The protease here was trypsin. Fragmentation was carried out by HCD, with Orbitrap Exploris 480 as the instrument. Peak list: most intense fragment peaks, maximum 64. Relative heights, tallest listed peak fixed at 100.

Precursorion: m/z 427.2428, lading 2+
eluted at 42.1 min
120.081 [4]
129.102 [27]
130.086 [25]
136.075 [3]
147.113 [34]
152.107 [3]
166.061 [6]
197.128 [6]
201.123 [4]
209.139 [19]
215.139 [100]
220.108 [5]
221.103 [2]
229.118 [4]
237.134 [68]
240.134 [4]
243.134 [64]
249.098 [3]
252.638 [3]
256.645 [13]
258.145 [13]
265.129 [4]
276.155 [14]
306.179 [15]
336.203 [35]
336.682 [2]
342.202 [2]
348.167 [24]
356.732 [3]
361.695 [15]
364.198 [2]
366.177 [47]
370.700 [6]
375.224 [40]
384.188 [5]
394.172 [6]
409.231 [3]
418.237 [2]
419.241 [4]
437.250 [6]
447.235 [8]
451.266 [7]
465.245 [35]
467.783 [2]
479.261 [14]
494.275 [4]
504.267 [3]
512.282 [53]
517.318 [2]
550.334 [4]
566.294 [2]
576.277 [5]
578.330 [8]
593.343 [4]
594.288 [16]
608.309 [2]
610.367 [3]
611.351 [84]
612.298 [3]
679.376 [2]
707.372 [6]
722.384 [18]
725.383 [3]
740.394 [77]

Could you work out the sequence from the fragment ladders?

The precursor m/z of 427.2428 at charge 2+ translates to a neutral mass of 852.471 Da.

y series, read from the C-terminus, beginning at water plus a proton (19.018):
y1 147.113: +128.095 = K
y2 276.155: +129.042 = E
y3 375.224: +99.069 = V
y4 512.282: +137.058 = H
y5 611.351: +99.069 = V
y6 740.394: +129.043 = E
From the final y ion to the full peptide (MH+): 113.08 = L/I

b ladder from the N-terminus, baseline proton = 1.007:
b2 243.134: +242.127 = a gap that may be E + L/I, or K + N (this step gives no order)
b3 342.202: +99.068 = V
b4 479.261: +137.059 = H
b5 578.330: +99.069 = V
b6 707.372: +129.042 = E
Spacing between the final b ion and MH+ minus water: 128.10 = K

The matching peptide is LEVHVEK; 852.471 Da is its calculated mass. The steps do not tell L from I, so the letters chosen there are not shown by the ladders.

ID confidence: 90%
Also possible: IEVHVEK, probability 5%
Fragment ions for the first candidate:
129.102 → y1-18
130.086 → y1-17
147.113 → y1
201.123 → EV-28 internal
209.139 → VH-28 internal
215.139 → a2
229.118 → EV internal
237.134 → VH internal
240.134 → b4(2+)
243.134 → b2
256.645 → y4(2+)
258.145 → y2-18
276.155 → y2
306.179 → y5(2+)
336.203 → VHV internal
342.202 → b3
348.167 → EVH-18 internal
361.695 → y6-18(2+)
366.177 → EVH internal
370.700 → y6(2+)
375.224 → y3
418.237 → parent-18(2+)
451.266 → a4
465.245 → EVHV internal
479.261 → b4
494.275 → y4-18
512.282 → y4
550.334 → a5
578.330 → b5
593.343 → y5-18
611.351 → y5
679.376 → a6
707.372 → b6
722.384 → y6-18
740.394 → y6